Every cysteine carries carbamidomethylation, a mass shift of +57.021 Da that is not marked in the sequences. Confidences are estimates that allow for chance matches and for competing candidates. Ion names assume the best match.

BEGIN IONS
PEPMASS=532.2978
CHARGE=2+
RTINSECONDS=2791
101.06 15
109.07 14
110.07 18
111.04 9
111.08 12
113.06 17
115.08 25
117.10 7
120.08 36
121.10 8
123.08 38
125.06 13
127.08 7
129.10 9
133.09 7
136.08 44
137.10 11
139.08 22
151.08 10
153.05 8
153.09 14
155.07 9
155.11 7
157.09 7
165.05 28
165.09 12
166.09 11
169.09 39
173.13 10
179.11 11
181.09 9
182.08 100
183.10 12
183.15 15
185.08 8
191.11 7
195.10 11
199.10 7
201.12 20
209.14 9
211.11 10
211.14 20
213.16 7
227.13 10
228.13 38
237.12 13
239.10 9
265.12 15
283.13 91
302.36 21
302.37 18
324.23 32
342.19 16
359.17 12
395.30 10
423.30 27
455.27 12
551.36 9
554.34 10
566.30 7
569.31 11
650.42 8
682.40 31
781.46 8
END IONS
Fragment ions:
mz,ion
182.08,y1
283.13,y2
228.13,b2
359.17,b3
569.31,b5
682.40,b6
781.46,b7
265.12,y2-18
211.11,b2-17
324.23,internal PIL
342.19,internal MPI
423.30,internal PILV
455.27,internal MPIL
136.08,Y immonium
Best candidate: VQMPILVTY (almost certain)
Mods: none
Chemical formula: C50H82N10O13S
Monoisotopic mass: 1062.5784 Da
Intensity explained: 40%
Bond coverage: 6 of 8
Precursor neutral mass: 1062.581 Da
Cleavage: one end was not made by the enzyme
Residues whose order the peaks leave open: V1-Q2, P4-I5

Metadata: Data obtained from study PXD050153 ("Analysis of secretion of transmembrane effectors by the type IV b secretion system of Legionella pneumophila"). Origin (species): Legionella pneumophila. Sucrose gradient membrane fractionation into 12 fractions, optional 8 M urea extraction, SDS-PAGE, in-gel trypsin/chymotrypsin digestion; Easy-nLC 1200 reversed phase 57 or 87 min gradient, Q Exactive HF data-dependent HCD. The proteins underwent trypsin digestion. Note that fragmentation was by HCD.